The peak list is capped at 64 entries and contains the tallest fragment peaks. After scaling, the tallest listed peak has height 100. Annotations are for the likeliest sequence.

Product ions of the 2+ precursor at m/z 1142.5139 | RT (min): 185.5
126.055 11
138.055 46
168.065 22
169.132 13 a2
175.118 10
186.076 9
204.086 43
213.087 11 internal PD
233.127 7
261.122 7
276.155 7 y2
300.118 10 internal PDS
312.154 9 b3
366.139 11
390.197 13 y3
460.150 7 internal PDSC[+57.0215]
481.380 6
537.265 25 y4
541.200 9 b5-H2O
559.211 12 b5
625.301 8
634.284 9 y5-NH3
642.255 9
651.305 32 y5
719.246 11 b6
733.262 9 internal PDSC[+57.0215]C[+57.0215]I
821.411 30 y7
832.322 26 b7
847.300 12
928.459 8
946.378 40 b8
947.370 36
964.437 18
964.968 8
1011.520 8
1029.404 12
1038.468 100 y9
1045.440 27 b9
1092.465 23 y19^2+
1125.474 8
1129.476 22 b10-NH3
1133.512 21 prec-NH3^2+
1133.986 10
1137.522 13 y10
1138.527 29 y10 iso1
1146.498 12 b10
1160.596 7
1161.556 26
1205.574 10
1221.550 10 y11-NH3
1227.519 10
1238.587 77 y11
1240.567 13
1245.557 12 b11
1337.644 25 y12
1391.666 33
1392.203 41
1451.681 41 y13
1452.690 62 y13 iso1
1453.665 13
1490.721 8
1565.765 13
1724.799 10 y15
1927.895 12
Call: VPDSC[+57.0215]C[+57.0215]INVTVGC[+57.0215]GINFNEK picked at isotope +1
Chance of being right: 90%
Modified residues: carbamidomethylation on C5, carbamidomethylation on C6 and carbamidomethylation on C13 | Molecular formula: C94H151N27O33S3 | Protein match: CD63 antigen (CD63, P08962) | Position in protein: 165-184 | Species: Homo sapiens | Order not fixed by the main ion series: P2-D3, S4-C5, G12-C13, G14-I15, E19-K20

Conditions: The analysed material came from Homo sapiens. Conditions of this sample: fraction: 07. The digest was prepared with trypsin. The fragmentation method was HCD.